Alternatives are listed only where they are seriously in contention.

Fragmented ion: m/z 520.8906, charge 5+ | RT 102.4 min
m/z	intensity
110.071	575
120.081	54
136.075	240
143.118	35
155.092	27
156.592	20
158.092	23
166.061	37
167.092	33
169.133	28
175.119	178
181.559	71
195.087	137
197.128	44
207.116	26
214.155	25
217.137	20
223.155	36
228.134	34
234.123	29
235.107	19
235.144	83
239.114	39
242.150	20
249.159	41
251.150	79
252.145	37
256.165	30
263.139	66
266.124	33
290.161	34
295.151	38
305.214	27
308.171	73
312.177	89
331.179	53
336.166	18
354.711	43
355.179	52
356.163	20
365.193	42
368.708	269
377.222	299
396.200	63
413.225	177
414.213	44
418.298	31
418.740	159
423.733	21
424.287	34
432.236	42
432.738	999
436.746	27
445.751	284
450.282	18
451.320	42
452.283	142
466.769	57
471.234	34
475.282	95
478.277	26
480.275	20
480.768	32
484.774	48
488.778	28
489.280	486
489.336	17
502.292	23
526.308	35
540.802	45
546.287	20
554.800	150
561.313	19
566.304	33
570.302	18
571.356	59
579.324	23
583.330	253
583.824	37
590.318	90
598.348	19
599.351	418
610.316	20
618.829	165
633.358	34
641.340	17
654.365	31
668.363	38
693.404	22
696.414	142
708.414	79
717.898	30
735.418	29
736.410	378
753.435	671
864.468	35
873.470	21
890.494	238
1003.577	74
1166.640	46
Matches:
  [TMTpro]-FFHQLMAGVVYLHGIGITHR	very high
Mods: a TMTpro tag on the N-terminus
Precursor mass error: -0.2 ppm
Intensity explained: 85%
Cleavages seen: 19 of 19
From protein: Serine/threonine-protein kinase Chk1 (CHEK1, O14757)
Organism: Homo sapiens
Precursor neutral mass: 2599.417 Da
Order not fixed by the main ion series: none
Assigned peaks: 175.119 = y1 | 312.177 = y2 | 156.592 = y2++ | 413.225 = y3 | 207.116 = y3++ | 526.308 = y4 | 583.330 = y5 | 696.414 = y6 | 753.435 = y7 | 377.222 = y7++ | 890.494 = y8 | 445.751 = y8++ | 1003.577 = y9 | 502.292 = y9++ | 1166.640 = y10 | 583.824 = y10++ | 633.358 = y11++ | 452.283 = b1 | 599.351 = b2 | 736.410 = b3 | 368.708 = b3++ | 864.468 = b4 | 432.738 = b4++ | 489.280 = b5++ | 554.800 = b6++ | 590.318 = b7++ | 618.829 = b8++ | 668.363 = b9++ | 717.898 = b10++ | 158.092 = y1-NH3 | 295.151 = y2-NH3 | 396.200 = y3-NH3 | 566.304 = y5-NH3 | 735.418 = y7-H2O | 873.470 = y8-NH3 | 436.746 = y8-H2O++ | 423.733 = b4-H2O++ | 480.275 = b5-H2O++ | 480.768 = b5-NH3++ | 546.287 = b6-NH3++ | 610.316 = b8-NH3++ | 424.287 = a1 | 571.356 = a2 | 708.414 = a3 | 167.092 = internal HG-CO | 195.087 = internal HG | 214.155 = internal QL-CO | 223.155 = internal LH-CO | 228.134 = internal AGV | 235.144 = internal VY-CO | 239.114 = internal TH | 242.150 = internal QL | 251.150 = internal LH | 256.165 = internal GVV | 263.139 = internal VY | 266.124 = internal HQ | 308.171 = internal LHG | 365.193 = internal HGIG | 414.213 = internal YLH | 471.234 = internal YLHG | 110.071 = Imm-H | 120.081 = Imm-F | 136.075 = Imm-Y | 305.214 = tag ion

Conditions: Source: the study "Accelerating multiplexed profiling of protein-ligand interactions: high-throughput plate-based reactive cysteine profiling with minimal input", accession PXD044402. The sample derives from Homo sapiens. Sample conditions: strain: HEK293T; material: cell lysate; extract: DBIA-labelled cysteine peptides, streptavidin enrichment. The digestion used trypsin. Which instrument and fragmentation? Orbitrap Eclipse and HCD.